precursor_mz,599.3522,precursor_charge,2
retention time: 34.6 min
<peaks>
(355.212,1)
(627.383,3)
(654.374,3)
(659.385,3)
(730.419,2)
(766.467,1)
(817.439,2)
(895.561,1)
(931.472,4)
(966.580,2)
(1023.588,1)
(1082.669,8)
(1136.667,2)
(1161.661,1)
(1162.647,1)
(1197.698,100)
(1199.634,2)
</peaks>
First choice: DVSLRPILER, 90%
Modified residues: none
Chemical formula: C52H92N16O16
Calculated mass: 1196.6877 Da
Intensity explained: 84%
Backbone bonds with an ion: 3 of 9
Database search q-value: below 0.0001
Taxon: Caulobacter vibrioides
Order not shown by the fragments: V2-R5, P6-E9
Assigned peaks:
mz,ion
1197.698,precursor
1082.669,y(9)
627.383,y(5)
966.580,y(8)-NH3
1023.588,b(9)
766.467,y(6)-NH3

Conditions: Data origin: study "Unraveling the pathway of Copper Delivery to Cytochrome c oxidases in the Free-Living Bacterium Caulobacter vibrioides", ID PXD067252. The sample is from Caulobacter vibrioides NA1000. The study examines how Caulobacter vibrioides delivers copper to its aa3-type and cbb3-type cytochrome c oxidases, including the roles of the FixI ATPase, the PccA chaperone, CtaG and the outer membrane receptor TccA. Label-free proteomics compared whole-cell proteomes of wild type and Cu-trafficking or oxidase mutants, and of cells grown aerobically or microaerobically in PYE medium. Experimental condition: strain: NA1000; material: whole cells. The peptides come from proteins digested with trypsin. The experiment used timsTOF Pro as its mass spectrometer.